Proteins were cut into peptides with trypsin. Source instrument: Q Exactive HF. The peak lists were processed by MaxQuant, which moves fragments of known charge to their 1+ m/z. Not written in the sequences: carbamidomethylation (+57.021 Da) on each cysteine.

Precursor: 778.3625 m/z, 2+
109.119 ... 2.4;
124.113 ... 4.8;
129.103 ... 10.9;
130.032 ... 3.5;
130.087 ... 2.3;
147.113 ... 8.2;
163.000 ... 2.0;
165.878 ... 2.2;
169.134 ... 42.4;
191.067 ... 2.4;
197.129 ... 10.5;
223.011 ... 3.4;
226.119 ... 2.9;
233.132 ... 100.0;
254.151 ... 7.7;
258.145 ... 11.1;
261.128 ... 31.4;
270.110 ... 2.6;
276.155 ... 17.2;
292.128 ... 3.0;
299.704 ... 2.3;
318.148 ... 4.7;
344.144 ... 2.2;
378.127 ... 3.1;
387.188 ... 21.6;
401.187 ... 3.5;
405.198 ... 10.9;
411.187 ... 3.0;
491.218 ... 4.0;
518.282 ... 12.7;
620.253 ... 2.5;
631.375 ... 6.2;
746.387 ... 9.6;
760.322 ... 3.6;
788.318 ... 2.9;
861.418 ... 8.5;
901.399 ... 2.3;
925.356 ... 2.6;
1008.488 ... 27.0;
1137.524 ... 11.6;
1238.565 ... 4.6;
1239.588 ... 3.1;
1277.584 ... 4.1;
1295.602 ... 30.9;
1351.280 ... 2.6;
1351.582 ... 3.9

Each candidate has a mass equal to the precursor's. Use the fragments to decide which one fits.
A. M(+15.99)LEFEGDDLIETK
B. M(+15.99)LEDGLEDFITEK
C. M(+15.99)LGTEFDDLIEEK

C, peptide M(+15.99)LGTEFDDLIEEK.

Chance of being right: 0.99
Ions assigned: 147.113 (y1) | 276.155 (y2) | 405.198 (y3) | 518.282 (y4) | 631.375 (y5) | 746.387 (y6) | 861.418 (y7) | 1008.488 (y8) | 1137.524 (y9) | 1238.565 (y10) | 1295.602 (y11) | 261.128 (b2) | 318.148 (b3) | 925.356 (b8) | 129.103 (y1-H2O) | 130.087 (y1-NH3) | 258.145 (y2-H2O) | 387.188 (y3-H2O) | 1277.584 (y11-H2O) | 197.129 (b2-CH4SO) | 254.151 (b3-CH4SO) | 401.187 (b4-H2O) | 233.132 (a2) | 344.144 (internal DDL) | 378.127 (internal FDD)